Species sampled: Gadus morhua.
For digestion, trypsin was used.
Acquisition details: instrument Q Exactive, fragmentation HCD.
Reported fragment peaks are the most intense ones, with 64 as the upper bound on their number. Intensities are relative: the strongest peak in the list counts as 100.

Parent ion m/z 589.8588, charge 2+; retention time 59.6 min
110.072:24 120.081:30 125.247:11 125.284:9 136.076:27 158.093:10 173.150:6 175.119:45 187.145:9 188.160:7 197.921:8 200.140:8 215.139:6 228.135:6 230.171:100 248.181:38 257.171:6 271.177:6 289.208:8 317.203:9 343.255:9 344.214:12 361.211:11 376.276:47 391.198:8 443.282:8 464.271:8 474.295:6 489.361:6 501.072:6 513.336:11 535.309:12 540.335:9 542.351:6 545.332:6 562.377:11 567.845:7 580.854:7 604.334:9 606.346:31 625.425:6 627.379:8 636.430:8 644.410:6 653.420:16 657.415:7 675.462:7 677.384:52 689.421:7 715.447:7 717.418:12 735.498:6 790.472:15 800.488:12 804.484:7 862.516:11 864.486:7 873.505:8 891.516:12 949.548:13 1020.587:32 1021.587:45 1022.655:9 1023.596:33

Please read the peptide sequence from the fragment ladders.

Taking the precursor at m/z 589.8588 with its charge of 2+, we get a neutral mass of 1177.703 Da.

From the C-terminus, the y series, with water plus one proton (19.018) as its origin:
y1 175.119: +156.101 = R
y 644.410: +469.291 = a gap (residues unknown)
y 715.447: +71.037 = A
y 862.516: +147.069 = F
Interval from the last y ion to the full peptide (MH+): 316.19 = S with the terminal +229.16

The b ladder begins at 1.007 (a proton) and is read from the N-terminus:
b1 317.203: +316.196 = S with the terminal +229.16
b2 464.271: +147.068 = F
b3 535.309: +71.038 = A
b4 606.346: +71.037 = A
b5 677.384: +71.038 = A
b6 790.472: +113.088 = L/I
b7 891.516: +101.044 = T
From the last b ion to the whole peptide (MH+ - H2O): 269.18 = a gap, perhaps L/I + R

Across the two ladders, b 891.516 to the complement of y 175.119: 113.08 = L/I

It matches (+229.16)-SFAAAITLR, which is 1177.702 Da by calculation. The steps do not tell L from I, so the letters chosen there are not shown by the ladders.

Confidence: 99%
Ions assigned:
120.081,imm F
158.093,y1-NH3
175.119,y1
230.171,intact tag
271.177,y2-NH3
289.208,a1
317.203,b1
464.271,b2
535.309,b3
580.854,parent-H2O(2+)
606.346,b4
627.379,y6-NH3
644.410,y6
677.384,b5
715.447,y7
790.472,b6
862.516,y8
873.505,b7-H2O
891.516,b7